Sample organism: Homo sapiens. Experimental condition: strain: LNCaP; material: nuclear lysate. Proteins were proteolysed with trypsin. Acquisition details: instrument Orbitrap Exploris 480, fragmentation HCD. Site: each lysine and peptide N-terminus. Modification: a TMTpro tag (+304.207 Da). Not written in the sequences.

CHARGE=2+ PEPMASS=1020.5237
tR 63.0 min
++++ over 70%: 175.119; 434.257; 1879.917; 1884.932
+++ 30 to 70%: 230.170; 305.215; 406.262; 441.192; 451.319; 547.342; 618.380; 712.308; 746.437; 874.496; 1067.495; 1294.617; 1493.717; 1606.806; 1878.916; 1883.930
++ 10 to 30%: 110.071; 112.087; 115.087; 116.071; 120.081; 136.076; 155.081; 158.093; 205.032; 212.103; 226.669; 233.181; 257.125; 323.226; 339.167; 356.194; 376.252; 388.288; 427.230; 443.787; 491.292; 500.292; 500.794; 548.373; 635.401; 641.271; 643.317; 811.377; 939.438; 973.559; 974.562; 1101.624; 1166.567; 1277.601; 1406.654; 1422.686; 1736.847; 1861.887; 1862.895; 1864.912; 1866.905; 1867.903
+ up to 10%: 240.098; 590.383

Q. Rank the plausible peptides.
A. ELAQQVQQVAAEYCR (99%)

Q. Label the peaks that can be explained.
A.
  434.257 b1
  175.119 y1
  305.215 intact tag
  547.342 b2
  618.380 b3
  1493.717 y13
  441.192 y3
  746.437 b4
  712.308 y6
  1606.806 y14
  1294.617 y11
  406.262 a1
  874.496 b5
  1067.495 y9
  136.076 immonium Y
  1166.567 y10
  939.438 y8
  1422.686 y12
  356.194 int QQV
  641.271 y5
  257.125 int QQ
  427.230 int AQQV
  158.093 y1-NH3
  811.377 y7
  1101.624 b7
  1277.601 y11-NH3
  974.562 b6 isotope
  973.559 b6
  112.087 immonium R-NH3
  590.383 a3

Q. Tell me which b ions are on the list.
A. b1, b2, b3, b4, b5, b6 and b7.

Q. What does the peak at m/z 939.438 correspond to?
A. m/z 939.438 corresponds to y8, i.e. the last 8 residues (QVAAEYCR), charge 1+.